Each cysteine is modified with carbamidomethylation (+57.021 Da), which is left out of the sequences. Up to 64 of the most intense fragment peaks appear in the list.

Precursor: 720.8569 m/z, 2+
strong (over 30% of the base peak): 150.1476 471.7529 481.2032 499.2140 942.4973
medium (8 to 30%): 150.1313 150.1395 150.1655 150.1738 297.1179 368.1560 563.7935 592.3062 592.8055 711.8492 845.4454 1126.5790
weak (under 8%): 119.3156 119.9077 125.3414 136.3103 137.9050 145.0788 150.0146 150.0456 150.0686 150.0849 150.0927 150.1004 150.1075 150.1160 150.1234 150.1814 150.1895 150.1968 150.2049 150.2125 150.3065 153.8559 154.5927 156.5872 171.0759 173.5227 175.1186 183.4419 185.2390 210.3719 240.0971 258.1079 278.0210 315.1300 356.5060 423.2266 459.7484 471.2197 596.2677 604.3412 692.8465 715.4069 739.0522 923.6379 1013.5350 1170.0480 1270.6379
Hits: unidentified

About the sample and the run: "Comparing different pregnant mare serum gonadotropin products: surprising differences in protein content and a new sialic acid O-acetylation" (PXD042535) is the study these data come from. Sample source (organism): Equus caballus. enzyme=trypsin. Instrument: Q Exactive.